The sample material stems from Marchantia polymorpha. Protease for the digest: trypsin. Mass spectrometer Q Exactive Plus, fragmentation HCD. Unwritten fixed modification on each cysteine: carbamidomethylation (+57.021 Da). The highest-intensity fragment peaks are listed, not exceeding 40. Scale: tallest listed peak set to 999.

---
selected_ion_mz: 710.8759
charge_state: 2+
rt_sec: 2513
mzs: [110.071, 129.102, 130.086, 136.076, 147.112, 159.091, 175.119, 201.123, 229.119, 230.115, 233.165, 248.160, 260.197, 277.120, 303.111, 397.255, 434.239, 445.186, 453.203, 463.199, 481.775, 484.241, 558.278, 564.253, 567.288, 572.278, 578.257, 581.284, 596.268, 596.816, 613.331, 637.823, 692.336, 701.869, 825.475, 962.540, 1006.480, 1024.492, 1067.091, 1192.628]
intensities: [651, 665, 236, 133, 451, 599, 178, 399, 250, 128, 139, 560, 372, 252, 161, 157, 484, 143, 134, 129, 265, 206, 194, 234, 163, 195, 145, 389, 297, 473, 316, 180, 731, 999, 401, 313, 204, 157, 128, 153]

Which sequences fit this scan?
EVTEHLVSEHLK
P(correct): 0.99
Also possible: none in contention

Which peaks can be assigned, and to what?
110.071 [imm H], 129.102 [y1-H2O], 130.086 [y1-NH3], 147.112 [y1], 201.123 [a2], 229.119 [b2], 260.197 [y2], 397.255 [y3], 481.775 [y8 2+], 572.278 [b10-H2O 2+], 578.257 [b5-H2O], 581.284 [b10 2+], 596.268 [b5], 596.816 [y10 2+], 613.331 [y5], 637.823 [b11 2+], 701.869 [precursor-H2O 2+], 825.475 [y7], 962.540 [y8], 1006.480 [b9-H2O], 1024.492 [b9], 1192.628 [y10]